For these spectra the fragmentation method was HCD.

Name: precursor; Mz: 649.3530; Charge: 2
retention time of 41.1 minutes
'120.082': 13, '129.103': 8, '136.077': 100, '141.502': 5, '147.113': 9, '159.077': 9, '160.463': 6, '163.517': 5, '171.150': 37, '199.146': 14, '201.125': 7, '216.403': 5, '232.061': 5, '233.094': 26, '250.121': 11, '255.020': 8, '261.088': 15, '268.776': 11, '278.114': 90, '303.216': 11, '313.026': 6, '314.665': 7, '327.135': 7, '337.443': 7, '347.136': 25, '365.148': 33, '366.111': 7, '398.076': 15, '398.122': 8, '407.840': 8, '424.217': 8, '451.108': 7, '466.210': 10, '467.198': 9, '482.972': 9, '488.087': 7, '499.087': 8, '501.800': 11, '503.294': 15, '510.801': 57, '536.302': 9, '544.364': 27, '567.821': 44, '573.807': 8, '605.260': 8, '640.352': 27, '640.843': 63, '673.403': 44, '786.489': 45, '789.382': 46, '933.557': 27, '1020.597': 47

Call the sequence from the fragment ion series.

Precursor (2+) at m/z 649.3530: neutral mass 1296.691 Da.

The y ladder begins at 19.018 (water plus a proton) and is read from the C-terminus:
y1 147.113: +128.095 = K
y2 303.216: +156.103 = R
y4 544.364: +241.148 = a gap, perhaps L/I + Q
y5 673.403: +129.039 = E
y6 786.489: +113.086 = L/I
y7 933.557: +147.068 = F
y8 1020.597: +87.040 = S
Delta (MH+ - last y): 277.10 = a gap, perhaps N + Y

b ions read from the N-terminal end; the starting point is a proton (1.007):
b2 278.114: +277.107 = a gap, perhaps N + Y
b3 365.148: +87.034 = S

These singly charged ions give only part of the sequence: <gap 277.107>SFLE<gap 241.148>RK. Leu and Ile weigh the same, so both are written L.

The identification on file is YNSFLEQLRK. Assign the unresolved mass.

277.107: YN, 277.106 by calculation
241.148: QL, 241.143 by calculation
Calculated mass 1296.683 Da; observed 1296.691 Da.

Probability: 99%
Ions assigned: y1+ 147.11; y2+ 303.22; y4+ 544.36; y5+ 673.40; y6+ 786.49; y7+ 933.56; y8+ 1020.60; y8++ 510.80; y9++ 567.82; b2+ 278.11; b3+ 365.15; y1-H2O+ 129.10; y8-H2O++ 501.80; b2-NH3+ 261.09; b3-H2O+ 347.14; a2+ 250.12; p-H2O++ 640.35; p-NH3++ 640.84; immonium F 120.08; immonium Y 136.08